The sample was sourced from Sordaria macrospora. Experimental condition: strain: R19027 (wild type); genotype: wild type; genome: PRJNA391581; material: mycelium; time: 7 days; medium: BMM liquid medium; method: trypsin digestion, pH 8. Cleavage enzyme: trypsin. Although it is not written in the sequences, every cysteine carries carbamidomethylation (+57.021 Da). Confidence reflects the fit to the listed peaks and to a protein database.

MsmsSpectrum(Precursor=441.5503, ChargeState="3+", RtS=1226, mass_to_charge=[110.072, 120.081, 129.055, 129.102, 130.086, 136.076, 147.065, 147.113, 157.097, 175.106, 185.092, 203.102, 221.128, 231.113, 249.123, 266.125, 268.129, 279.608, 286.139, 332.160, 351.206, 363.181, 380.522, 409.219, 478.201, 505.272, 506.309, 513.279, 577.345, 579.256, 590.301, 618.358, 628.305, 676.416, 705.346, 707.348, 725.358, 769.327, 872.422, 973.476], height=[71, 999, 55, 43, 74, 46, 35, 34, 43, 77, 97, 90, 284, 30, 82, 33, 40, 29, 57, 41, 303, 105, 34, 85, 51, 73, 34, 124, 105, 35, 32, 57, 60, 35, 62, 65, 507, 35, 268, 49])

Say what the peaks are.
Imm-H 110.072, Imm-F 120.081, y1-H2O 129.102, y1-NH3 130.086, y1 147.113, TT-CO internal 175.106, TT-H2O internal 185.092, TT internal 203.102, a2 221.128, b2-H2O 231.113, b2 249.123, HQ internal 266.125, b3-H2O 332.160, y6²⁺ 363.181, PDHQ internal 478.201, y4 513.279, PDHQT internal 579.256, y5 628.305, y6-H2O 707.348, y6 725.358, y7 872.422, y8 973.476

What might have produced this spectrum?
FTTTFPDHQTK
P(correct): 0.99

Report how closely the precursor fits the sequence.
m/z (calc) = 441.5507; error = -0.9 ppm.